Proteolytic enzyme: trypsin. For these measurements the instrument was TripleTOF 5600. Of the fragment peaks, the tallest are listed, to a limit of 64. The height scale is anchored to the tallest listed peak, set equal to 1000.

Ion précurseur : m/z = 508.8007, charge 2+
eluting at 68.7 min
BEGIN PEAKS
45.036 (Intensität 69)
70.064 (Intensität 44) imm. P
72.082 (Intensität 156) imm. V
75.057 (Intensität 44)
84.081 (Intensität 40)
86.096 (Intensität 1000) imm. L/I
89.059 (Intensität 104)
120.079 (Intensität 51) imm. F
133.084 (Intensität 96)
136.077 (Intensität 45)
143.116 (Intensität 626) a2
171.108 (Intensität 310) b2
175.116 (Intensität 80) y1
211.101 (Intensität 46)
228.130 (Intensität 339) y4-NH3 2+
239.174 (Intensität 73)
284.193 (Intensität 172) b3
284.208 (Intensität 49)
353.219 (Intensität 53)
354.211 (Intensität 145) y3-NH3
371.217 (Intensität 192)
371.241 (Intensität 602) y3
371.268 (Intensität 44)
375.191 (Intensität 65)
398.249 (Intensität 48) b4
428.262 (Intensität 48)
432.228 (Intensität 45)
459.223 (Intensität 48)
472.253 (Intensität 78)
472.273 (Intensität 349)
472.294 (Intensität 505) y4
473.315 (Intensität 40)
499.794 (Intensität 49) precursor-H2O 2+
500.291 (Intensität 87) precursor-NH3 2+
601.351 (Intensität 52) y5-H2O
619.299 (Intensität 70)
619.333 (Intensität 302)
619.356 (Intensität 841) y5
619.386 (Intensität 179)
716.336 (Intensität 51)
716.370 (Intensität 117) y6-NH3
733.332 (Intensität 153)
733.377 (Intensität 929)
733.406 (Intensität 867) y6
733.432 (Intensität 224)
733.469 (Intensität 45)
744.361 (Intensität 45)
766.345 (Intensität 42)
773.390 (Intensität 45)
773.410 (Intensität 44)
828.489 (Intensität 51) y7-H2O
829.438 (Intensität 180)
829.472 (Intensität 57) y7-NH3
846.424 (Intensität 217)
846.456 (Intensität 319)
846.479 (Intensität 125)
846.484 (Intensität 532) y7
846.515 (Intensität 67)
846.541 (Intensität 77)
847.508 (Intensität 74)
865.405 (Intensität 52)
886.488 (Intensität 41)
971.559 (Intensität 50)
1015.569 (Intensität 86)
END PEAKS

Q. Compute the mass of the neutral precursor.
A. Computed: 1015.587 Da. Method: (m/z − 1.00728) × 2.

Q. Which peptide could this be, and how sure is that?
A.
  GILNFTPVR - confident

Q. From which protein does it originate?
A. Redox-sensing transcriptional repressor Rex (rex, A5VIE7, Limosilactobacillus reuteri), residues 172 to 180.

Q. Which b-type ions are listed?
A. b2, b3 and b4.